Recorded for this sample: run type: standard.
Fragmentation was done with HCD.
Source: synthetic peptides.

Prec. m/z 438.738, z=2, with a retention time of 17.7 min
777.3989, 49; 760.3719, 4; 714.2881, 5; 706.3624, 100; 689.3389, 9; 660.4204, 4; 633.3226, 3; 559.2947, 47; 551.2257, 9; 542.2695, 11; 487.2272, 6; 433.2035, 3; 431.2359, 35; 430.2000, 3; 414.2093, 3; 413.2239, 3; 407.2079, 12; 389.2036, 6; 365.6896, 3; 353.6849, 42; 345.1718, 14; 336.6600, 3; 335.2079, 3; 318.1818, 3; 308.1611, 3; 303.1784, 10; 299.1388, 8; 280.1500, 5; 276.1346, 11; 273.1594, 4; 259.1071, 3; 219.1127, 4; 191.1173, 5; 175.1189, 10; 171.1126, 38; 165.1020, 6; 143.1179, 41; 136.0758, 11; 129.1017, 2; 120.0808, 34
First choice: VAFQQQR 99%
Formula: C38H61N13O11
Observed mass: 875.461 Da
Order not shown by the fragments: none
Ions assigned: 120.0808 -> imm. F | 143.1179 -> a2 | 171.1126 -> b2 | 175.1189 -> y1 | 191.1173 -> int(AF-CO) | 219.1127 -> int(AF) | 276.1346 -> int(FQ) | 280.1500 -> y4^2 | 303.1784 -> y2 | 318.1818 -> b3 | 345.1718 -> y5-NH3^2 | 353.6849 -> y5^2 | 389.2036 -> y6^2 | 413.2239 -> y3-H2O | 414.2093 -> y3-NH3 | 431.2359 -> y3 | 542.2695 -> y4-NH3 | 559.2947 -> y4 | 689.3389 -> y5-NH3 | 706.3624 -> y5 | 760.3719 -> y6-NH3 | 777.3989 -> y6